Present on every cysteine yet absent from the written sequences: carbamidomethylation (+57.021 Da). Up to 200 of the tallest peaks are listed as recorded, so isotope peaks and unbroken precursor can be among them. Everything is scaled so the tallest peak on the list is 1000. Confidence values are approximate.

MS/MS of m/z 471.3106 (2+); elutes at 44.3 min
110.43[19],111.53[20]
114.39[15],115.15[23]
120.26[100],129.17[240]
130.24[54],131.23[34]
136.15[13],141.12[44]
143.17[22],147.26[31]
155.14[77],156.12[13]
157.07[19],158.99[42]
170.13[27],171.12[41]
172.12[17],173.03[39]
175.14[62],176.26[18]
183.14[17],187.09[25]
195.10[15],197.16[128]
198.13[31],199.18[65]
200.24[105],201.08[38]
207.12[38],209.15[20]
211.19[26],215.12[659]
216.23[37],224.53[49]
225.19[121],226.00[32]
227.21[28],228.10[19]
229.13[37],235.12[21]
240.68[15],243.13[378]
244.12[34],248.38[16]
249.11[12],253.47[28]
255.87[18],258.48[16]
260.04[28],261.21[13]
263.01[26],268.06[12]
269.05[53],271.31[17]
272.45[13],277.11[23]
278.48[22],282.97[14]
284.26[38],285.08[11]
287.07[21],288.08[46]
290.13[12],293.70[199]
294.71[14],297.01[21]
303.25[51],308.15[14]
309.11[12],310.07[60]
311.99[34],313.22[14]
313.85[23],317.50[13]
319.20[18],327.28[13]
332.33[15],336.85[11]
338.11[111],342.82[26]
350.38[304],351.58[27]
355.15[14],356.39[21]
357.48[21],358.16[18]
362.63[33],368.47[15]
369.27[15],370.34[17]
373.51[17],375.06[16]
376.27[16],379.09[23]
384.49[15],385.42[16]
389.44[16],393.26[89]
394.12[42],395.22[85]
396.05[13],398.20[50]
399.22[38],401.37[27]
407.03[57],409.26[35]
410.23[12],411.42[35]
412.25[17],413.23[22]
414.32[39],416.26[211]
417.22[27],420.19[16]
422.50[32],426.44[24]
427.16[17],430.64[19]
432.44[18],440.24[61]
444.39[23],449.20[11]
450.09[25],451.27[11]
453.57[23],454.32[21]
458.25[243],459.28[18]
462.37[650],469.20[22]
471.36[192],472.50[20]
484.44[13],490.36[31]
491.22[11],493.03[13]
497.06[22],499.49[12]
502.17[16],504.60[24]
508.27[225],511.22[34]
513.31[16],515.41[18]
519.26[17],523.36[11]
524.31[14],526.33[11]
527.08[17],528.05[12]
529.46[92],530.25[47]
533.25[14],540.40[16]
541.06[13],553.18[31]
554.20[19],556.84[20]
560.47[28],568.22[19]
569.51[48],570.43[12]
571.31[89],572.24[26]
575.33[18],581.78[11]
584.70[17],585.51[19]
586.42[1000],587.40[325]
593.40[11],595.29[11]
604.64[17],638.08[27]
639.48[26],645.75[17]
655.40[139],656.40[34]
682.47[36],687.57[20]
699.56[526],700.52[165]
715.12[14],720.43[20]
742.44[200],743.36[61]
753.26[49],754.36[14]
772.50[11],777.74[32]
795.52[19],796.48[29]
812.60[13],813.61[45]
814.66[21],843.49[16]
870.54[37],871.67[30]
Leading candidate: ELIGLLRK (99%)
Molecular formula: C43H80N12O11; Monoisotopic mass: 940.6070 Da; Precursor error: -0.3 ppm; Share of listed intensity explained: 50%; Measured neutral mass: 940.607 Da
Peaks accounted for: 129.17: y1-H2O | 147.26: y1 | 215.12: a2 | 225.19: b2-H2O | 243.13: b2 | 293.70: y5(2+) | 303.25: y2 | 338.11: b3-H2O | 350.38: y6(2+) | 395.22: b4-H2O | 396.05: b4-H2O 13C | 413.23: b4 | 416.26: y3 | 417.22: y3 13C | 462.37: parent-H2O(2+) | 508.27: b5-H2O | 529.46: y4 | 586.42: y5 | 587.40: y5 13C | 639.48: b6 | 699.56: y6 | 700.52: y6 13C

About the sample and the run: Sample source (organism): Methylorubrum extorquens PA1. Enzyme used for proteolysis: trypsin. Fragment spectra were generated by HCD and measured on Orbitrap Fusion. Fragment masses are of low resolution, good to about 0.5 m/z.